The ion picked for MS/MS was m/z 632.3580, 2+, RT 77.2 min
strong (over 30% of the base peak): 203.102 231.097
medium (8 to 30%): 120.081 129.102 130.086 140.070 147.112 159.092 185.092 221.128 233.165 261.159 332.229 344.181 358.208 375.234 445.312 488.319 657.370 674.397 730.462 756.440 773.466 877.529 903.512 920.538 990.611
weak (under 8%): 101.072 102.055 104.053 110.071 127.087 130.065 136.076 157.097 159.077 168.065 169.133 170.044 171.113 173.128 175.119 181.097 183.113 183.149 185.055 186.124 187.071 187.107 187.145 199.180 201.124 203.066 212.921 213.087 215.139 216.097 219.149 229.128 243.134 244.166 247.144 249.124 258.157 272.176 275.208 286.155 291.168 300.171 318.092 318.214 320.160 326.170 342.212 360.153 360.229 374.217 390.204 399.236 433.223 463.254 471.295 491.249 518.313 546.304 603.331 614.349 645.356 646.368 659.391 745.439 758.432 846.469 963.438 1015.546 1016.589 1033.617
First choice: TELFVWIGK(carb)K
ID confidence: highly likely, 90%
Lower-ranked matches: none
PTMs: carbamylation on K9
Theoretical neutral mass: 1262.7023 Da
Error: -0.7 ppm
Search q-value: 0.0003
Precursor neutral mass: 1262.701 Da
Ion assignments:
102.055: immonium E
120.081: immonium F
129.102: y1-18
130.086: y1-17
147.112: y1
159.092: immonium W
171.113: internal IG
203.102: a2
213.087: b2-18
215.139: internal EL-28
219.149: internal FV-28
229.128: internal GK(carb)
231.097: b2
233.165: internal LF-28
243.134: internal EL
247.144: internal FV
261.159: internal LF
272.176: internal WI-28
286.155: internal VW
300.171: internal WI
318.214: y2
326.170: b3-18
342.212: internal IGK(carb)
344.181: b3
358.208: y3-17
360.229: internal LFV
375.234: y3
390.204: internal ELF
399.236: internal VWI
433.223: internal FVW
463.254: a4
471.295: y4-17
488.319: y4
491.249: b4
546.304: internal LFVW
657.370: y5-17
674.397: y5
756.440: y6-17
773.466: y6
903.512: y7-17
920.538: y7
1016.589: y8-17
1033.617: y8

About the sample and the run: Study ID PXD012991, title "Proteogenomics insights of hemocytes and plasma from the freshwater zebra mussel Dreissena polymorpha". The biological source of the sample is Dreissena polymorpha. Protease for the digest: trypsin. Analysis was carried out on Q Exactive.